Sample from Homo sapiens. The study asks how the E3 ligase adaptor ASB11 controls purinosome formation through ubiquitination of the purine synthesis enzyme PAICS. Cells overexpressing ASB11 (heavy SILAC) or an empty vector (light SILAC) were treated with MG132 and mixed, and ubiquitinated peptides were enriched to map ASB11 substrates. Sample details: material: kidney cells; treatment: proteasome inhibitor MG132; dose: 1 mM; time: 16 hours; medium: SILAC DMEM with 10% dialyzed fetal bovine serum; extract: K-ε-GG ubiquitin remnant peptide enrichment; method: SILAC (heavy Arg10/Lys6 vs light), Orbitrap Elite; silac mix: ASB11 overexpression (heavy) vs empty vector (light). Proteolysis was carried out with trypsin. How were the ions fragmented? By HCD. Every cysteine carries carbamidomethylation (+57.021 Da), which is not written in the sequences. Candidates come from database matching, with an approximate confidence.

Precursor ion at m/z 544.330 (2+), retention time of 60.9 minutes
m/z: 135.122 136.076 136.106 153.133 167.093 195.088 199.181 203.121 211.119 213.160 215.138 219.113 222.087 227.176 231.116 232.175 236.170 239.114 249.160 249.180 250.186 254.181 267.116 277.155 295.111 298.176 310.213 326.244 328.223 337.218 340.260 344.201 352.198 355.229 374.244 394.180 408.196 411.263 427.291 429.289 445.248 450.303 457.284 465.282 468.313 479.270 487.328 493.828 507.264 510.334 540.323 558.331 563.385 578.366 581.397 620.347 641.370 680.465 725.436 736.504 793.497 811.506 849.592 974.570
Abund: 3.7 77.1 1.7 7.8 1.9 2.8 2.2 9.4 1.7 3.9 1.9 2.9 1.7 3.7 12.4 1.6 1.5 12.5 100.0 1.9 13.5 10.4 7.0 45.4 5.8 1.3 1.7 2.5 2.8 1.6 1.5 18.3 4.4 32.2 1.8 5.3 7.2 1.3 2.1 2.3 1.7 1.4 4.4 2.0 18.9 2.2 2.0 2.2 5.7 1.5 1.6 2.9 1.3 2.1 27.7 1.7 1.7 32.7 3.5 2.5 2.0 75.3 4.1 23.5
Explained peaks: 249.16 is a2, 136.08 is Y immonium, 811.51 is y7, 277.16 is b2, 680.47 is y6, 355.23 is y3, 581.40 is y5, 974.57 is y8, 468.31 is y4, 344.20 is internal MVL, 231.12 is internal MV, 254.18 is y2, 203.12 is internal MV-CO, 153.13 is y1, 408.20 is b3, 267.12 is internal YM-CO, 295.11 is internal YM, 507.26 is b4, 394.18 is internal YMV, 457.28 is internal MVLI, 213.16 is internal VL, 135.12 is y1-H2O, 227.18 is internal LI, 328.22 is internal LIT, 326.24 is internal VLI, 479.27 is y8-NH3++, 199.18 is internal LI-CO, 427.29 is internal VLIT, 793.50 is y7-H2O, 215.14 is internal IT, 136.11 is y1-NH3, 310.21 is internal LIT-H2O, 620.35 is b5, 337.22 is y3-H2O, 236.17 is y2-H2O, 450.30 is y4-H2O, 563.39 is y5-H2O
Proposed peptide: LYMVLITTK[Label:13C(6)]
Reliability: high
PTMs: a heavy SILAC label on K9; Theoretical neutral mass: 1086.6454 Da; Share of listed intensity explained: 87%; Protein's organism: Homo sapiens; Residues the ladder does not order: none